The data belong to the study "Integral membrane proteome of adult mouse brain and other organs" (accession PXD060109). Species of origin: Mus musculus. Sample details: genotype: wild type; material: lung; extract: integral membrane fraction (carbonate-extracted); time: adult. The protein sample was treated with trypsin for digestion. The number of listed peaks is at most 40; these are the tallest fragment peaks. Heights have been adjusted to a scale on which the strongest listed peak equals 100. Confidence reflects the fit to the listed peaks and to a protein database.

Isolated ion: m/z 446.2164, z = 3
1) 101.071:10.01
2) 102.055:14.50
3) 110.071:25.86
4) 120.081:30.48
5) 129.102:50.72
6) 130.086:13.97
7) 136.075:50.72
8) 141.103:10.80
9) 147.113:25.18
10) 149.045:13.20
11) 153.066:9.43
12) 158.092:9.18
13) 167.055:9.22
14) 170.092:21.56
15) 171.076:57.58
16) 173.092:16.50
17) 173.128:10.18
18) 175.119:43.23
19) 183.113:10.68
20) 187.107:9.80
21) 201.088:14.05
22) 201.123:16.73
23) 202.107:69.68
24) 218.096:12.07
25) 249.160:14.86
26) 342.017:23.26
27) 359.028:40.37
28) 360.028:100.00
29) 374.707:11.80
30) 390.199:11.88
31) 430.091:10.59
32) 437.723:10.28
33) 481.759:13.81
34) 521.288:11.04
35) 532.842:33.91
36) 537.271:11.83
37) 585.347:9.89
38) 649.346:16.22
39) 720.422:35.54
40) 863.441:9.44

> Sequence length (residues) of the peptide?
Residue count: 11.

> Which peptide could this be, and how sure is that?
NMEVDVQAM[Oxidation]KR
Certainty: 0.99

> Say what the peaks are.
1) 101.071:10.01 immonium Q
2) 102.055:14.50 immonium E
3) 110.071:25.86 ?
4) 120.081:30.48 ?
5) 129.102:50.72 ?
6) 130.086:13.97 ?
7) 136.075:50.72 ?
8) 141.103:10.80 ?
9) 147.113:25.18 ?
10) 149.045:13.20 ?
11) 153.066:9.43 ?
12) 158.092:9.18 y1-NH3
13) 167.055:9.22 ?
14) 170.092:21.56 ?
15) 171.076:57.58 ?
16) 173.092:16.50 ?
17) 173.128:10.18 ?
18) 175.119:43.23 y1
19) 183.113:10.68 ?
20) 187.107:9.80 ?
21) 201.088:14.05 ?
22) 201.123:16.73 ?
23) 202.107:69.68 ?
24) 218.096:12.07 a2
25) 249.160:14.86 ?
26) 342.017:23.26 ?
27) 359.028:40.37 ?
28) 360.028:100.00 ?
29) 374.707:11.80 y6 2+
30) 390.199:11.88 ?
31) 430.091:10.59 ?
32) 437.723:10.28 ?
33) 481.759:13.81 y8 2+
34) 521.288:11.04 y4
35) 532.842:33.91 ?
36) 537.271:11.83 y9-H2O 2+
37) 585.347:9.89 y5-CH4SO
38) 649.346:16.22 y5
39) 720.422:35.54 ?
40) 863.441:9.44 y7

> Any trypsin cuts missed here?
1, namely after K10.

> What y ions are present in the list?
y1, y4, y5, y6, y7 and y8.